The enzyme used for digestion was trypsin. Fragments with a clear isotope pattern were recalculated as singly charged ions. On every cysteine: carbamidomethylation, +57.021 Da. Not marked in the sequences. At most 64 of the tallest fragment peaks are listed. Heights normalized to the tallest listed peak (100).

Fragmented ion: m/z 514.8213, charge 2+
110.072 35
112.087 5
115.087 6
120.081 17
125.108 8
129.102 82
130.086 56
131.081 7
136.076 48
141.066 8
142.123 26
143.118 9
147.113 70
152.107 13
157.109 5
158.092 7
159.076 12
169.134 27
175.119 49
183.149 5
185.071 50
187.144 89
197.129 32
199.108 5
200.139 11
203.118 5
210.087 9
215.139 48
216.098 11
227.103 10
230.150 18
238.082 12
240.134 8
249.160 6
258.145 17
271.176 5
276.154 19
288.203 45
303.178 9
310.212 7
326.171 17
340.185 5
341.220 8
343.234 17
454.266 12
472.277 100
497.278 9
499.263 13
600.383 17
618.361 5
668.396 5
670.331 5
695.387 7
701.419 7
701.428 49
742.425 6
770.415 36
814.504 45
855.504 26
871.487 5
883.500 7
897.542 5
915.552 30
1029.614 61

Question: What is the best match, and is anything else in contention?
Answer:
1) LTITKPVEK, probability 99%

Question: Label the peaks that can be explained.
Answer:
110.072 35 unassigned
112.087 5 unassigned
115.087 6 unassigned
120.081 17 unassigned
125.108 8 unassigned
129.102 82 y1-H2O
130.086 56 y1-NH3
131.081 7 unassigned
136.076 48 unassigned
141.066 8 unassigned
142.123 26 unassigned
143.118 9 unassigned
147.113 70 y1
152.107 13 unassigned
157.109 5 unassigned
158.092 7 unassigned
159.076 12 unassigned
169.134 27 unassigned
175.119 49 unassigned
183.149 5 unassigned
185.071 50 unassigned
187.144 89 a2
197.129 32 b2-H2O
199.108 5 unassigned
200.139 11 unassigned
203.118 5 unassigned
210.087 9 unassigned
215.139 48 b2
216.098 11 unassigned
227.103 10 unassigned
230.150 18 unassigned
238.082 12 unassigned
240.134 8 unassigned
249.160 6 unassigned
258.145 17 y2-H2O
271.176 5 unassigned
276.154 19 y2
288.203 45 unassigned
303.178 9 unassigned
310.212 7 b3-H2O
326.171 17 internal PVE
340.185 5 unassigned
341.220 8 unassigned
343.234 17 internal ITK
454.266 12 y4-H2O
472.277 100 y4
497.278 9 unassigned
499.263 13 unassigned
600.383 17 unassigned
618.361 5 unassigned
668.396 5 unassigned
670.331 5 unassigned
695.387 7 unassigned
701.419 7 y6
701.428 49 unassigned
742.425 6 unassigned
770.415 36 unassigned
814.504 45 y7
855.504 26 unassigned
871.487 5 unassigned
883.500 7 unassigned
897.542 5 y8-H2O
915.552 30 y8
1029.614 61 unassigned

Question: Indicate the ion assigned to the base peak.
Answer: mz=472.277; ion=y4; description=the last 4 residues (PVEK), charge 1+

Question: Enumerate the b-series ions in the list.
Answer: b2.

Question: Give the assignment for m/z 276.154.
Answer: m/z 276.154 is due to y2, that is, the last 2 residues (EK), charge 1+.